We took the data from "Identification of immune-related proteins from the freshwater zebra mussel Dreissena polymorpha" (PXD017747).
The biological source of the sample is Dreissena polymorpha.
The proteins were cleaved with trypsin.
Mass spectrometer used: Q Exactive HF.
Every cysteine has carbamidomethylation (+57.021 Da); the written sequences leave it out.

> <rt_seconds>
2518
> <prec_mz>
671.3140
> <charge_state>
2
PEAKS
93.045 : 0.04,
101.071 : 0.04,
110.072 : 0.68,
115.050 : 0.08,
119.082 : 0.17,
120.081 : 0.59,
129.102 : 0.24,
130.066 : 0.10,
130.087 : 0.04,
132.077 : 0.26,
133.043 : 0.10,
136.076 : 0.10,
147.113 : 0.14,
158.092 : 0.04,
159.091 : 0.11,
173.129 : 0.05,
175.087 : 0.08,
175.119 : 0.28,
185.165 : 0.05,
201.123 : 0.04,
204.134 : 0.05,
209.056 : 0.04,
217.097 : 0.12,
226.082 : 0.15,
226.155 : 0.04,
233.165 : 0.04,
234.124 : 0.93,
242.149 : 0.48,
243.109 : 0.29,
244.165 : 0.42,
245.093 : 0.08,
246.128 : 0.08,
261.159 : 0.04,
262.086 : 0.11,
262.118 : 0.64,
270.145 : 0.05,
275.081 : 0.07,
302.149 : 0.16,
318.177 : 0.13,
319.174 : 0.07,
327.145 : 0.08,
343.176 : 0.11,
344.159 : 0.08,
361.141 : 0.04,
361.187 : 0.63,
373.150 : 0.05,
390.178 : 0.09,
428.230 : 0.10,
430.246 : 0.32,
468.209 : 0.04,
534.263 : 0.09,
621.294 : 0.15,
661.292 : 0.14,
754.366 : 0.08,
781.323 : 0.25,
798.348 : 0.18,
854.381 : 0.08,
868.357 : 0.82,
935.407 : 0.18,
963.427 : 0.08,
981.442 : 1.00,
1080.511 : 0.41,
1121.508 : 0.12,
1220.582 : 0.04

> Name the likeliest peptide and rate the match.
- NFVLSCSSQSGR (99%)

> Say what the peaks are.
immonium Q 101.07, immonium F 120.08, immonium C(cam) 133.04, y1-17 158.09, LS-28 internal 173.13, y1 175.12, LS internal 201.12, a2 234.12, b2-17 245.09, b2 262.12, y3-17 302.15, y3 319.17, b3-18 343.18, b3-17 344.16, b3 361.19, y5 534.26, y6 621.29, y7 781.32, y8 868.36, y9-18 963.43, y9 981.44, y10 1080.51
Likely interfering peptide: NQFISTVVSVHHNGAEDR, charge 3, m/z 670.67; its peaks: b2 243.11, b3 390.18, y6 661.29, y7 798.35, y8 935.41, y10 1121.51, y11 1220.58